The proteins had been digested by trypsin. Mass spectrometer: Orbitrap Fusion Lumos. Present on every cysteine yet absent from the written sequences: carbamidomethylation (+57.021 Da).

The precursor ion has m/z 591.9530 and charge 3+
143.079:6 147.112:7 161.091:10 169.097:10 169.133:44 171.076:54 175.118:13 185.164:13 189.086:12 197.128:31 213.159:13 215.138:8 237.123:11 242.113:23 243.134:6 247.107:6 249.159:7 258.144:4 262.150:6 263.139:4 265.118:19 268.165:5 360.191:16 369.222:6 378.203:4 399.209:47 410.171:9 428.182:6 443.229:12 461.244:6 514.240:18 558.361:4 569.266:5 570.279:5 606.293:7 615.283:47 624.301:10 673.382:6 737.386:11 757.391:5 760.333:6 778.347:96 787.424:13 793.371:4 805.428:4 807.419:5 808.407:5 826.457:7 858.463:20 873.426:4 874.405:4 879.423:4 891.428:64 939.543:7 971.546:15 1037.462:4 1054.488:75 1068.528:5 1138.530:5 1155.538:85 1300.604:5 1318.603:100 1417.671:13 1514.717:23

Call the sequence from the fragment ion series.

With m/z 591.9530 and charge 3+, the precursor has a neutral mass of 1772.837 Da.

y series | from C-terminus | start H2O + H+ (19.018):
y1 175.118: +156.100 = R
y2 262.150: +87.032 = S
y3 399.209: +137.059 = H
y4 514.240: +115.031 = D
y5 615.283: +101.043 = T
y6 778.347: +163.064 = Y
y7 891.428: +113.081 = L/I
y8 1054.488: +163.060 = Y
y9 1155.538: +101.050 = T
y10 1318.603: +163.065 = Y
y11 1417.671: +99.068 = V
y12 1514.717: +97.046 = P
Delta (MH+ - last y): 259.13 = a gap that may be K + M (this step gives no order)

What the steps support is {259.13}PVYTYLYTDHSR; they leave the rest open. Mass does not tell L from I, so L stands for either.

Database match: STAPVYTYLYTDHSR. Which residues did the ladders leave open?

259.13: STA, 259.117 by calculation
The whole peptide comes to 1772.837 Da, against 1772.837 measured.

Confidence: confident, 99%
Assignments:
1318.603	y10
778.347	y6
1155.538	y9
1054.488	y8
891.428	y7
171.076	b2-H2O
399.209	y3
615.283	y5
169.133	internal PV-CO
197.128	internal PV
242.113	b3-H2O
1514.717	y12
265.118	internal YT
514.240	y4
360.191	internal PVY
175.118	y1
1417.671	y11
189.086	b2
237.123	internal YT-CO
737.386	internal PVYTYL
624.301	internal PVYTY
169.097	internal AP
161.091	a2
410.171	internal YTY-H2O
262.150	y2
760.333	y6-H2O
247.107	internal YT-H2O
428.182	internal YTY
268.165	internal APV
569.266	y9-H2O++
1037.462	y8-NH3
378.203	internal TYL
263.139	internal VY
873.426	y7-H2O
874.405	y7-NH3